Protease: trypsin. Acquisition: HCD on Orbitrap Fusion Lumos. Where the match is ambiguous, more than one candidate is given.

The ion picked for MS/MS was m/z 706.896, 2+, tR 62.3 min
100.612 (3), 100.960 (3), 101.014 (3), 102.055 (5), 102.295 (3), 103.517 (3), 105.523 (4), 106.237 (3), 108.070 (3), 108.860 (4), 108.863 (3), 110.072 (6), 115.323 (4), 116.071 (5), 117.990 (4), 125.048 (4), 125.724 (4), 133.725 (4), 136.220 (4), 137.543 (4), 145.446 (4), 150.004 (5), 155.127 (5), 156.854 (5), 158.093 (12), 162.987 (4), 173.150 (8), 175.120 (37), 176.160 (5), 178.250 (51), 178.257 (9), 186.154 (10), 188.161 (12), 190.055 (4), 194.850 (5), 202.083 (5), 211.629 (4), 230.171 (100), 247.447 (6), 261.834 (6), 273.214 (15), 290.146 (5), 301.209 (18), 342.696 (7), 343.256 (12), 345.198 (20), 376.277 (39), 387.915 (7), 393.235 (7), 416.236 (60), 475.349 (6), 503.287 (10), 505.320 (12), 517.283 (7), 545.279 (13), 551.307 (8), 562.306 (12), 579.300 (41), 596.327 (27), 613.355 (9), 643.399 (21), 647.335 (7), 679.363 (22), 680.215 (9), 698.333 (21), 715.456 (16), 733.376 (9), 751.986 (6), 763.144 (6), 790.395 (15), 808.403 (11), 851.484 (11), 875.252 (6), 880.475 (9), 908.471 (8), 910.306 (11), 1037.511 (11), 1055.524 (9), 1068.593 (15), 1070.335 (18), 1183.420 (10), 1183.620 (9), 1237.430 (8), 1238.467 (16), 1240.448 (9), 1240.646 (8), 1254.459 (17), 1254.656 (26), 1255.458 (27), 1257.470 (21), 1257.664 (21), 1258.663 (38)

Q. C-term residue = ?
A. Lysine, symbol K.

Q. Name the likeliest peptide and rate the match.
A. (tmt)-DAEH(ox)PIEK(tmt)
How sure: fairly high
Other contenders: nothing close

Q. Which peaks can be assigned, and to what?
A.
y(1) 376.277
y(2) 505.320
y(4) 715.456
y(7) 1068.593
b(1) 345.198
b(2) 416.236
b(3) 545.279
b(4) 698.333
b(6) 908.471
b(7) 1037.511
y(5)-NH3 851.484
a(3) 517.283
a(6) 880.475
imm E 102.055
imm H 110.072
tag ion 230.171

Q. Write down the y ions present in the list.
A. y1, y2, y4 and y7.

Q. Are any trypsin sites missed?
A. No, none.

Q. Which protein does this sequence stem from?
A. Ketol-acid reductoisomerase (NADP(+)) (ilvC, B8FU98), residues 309 to 316.

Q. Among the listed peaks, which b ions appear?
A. b1, b2, b3, b4, b6 and b7.